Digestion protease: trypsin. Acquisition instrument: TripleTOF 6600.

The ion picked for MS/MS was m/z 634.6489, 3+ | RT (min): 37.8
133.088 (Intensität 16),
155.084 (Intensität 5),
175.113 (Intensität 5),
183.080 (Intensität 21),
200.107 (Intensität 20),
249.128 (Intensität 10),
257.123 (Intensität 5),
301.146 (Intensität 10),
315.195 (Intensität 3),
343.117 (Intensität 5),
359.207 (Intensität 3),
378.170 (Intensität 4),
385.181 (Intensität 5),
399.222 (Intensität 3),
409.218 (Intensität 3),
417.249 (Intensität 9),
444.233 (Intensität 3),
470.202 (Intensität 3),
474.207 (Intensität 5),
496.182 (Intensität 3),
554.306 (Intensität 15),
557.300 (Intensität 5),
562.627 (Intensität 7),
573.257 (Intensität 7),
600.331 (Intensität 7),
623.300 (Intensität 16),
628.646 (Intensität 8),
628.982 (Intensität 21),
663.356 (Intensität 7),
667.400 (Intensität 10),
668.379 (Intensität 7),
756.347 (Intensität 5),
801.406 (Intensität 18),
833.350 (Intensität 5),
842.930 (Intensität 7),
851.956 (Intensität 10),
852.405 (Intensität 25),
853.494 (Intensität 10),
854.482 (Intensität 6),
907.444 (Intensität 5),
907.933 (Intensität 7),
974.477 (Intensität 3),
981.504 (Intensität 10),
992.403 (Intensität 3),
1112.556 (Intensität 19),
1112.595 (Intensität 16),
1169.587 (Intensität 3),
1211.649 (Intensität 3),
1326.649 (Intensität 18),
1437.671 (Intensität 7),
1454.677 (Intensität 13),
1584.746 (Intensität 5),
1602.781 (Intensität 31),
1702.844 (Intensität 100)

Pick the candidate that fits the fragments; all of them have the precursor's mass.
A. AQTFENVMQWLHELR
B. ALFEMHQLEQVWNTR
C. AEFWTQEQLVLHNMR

Choose A, AQTFENVMQWLHELR. Matched b and y ion counts: 10 for A, 1 for B and 0 for C.

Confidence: firm
Peak assignments: 183.080 = b2-NH3, 200.107 = b2, 249.128 = int(TF), 301.146 = b3, 378.170 = int(TFE), 417.249 = y3, 474.207 = int(ENVM), 554.306 = y4, 628.646 = parent-H2O^3, 628.982 = parent-NH3^3, 663.356 = y10^2, 667.400 = y5, 801.406 = y12^2, 842.930 = y13-H2O^2, 907.444 = y14-NH3^2, 1112.556 = y8, 1211.649 = y9, 1437.671 = y11-NH3, 1584.746 = y12-NH3, 1702.844 = y13